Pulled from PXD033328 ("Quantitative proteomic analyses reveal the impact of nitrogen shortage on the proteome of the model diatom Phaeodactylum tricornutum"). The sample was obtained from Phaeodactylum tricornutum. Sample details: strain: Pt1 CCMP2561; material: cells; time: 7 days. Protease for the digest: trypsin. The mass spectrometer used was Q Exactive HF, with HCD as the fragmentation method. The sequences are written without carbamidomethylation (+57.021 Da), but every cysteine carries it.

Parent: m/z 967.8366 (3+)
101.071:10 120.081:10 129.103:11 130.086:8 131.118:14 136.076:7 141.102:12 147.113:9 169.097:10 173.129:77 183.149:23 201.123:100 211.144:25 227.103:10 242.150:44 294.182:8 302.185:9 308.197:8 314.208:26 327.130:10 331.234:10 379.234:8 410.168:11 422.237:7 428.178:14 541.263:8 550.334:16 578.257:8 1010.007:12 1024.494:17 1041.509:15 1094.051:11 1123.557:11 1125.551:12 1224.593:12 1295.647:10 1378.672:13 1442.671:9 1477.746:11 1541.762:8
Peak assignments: b2 = 201.123, a2 = 173.129, internal LQ = 242.150, b3 = 314.208, internal PL = 211.144, internal PL-CO = 183.149, y8 = 1024.494, y4 = 550.334, y18^2 = 1041.509, internal PDNT = 428.178, y20^2 = 1125.551, internal PA-CO = 141.102, y10 = 1224.593, y1-H2O = 129.103, y9 = 1123.557, y13-CH4SO = 1477.746, immonium Q = 101.071, y11 = 1295.647, internal PA = 169.097, internal PDN = 327.130, immonium F = 120.081, y12 = 1442.671, y1 = 147.113, y2 = 294.182, internal PLP = 308.197, internal PDNTI = 541.263, internal PLPA = 379.234, y13 = 1541.762, y1-NH3 = 130.086, y3 = 422.237
Best hit: TVLQPLPAPDNTIVM(ox)ATVTEEDKQFK (confidence 99%)
Modifications: oxidation on M15 | Molecular formula: C128H209N31O43S | Theoretical neutral mass: 2900.4841 Da | Precursor mass error: +1.3 ppm | Explained intensity: 84% | Backbone bonds with an ion: 14 of 25 | Protein match: 60S ribosomal protein L13 (PTTT1_LOCUS20560, A0A8J9X4C2) | Residues: 118-143 | Organism: Phaeodactylum tricornutum | Precursor neutral mass: 2900.488 Da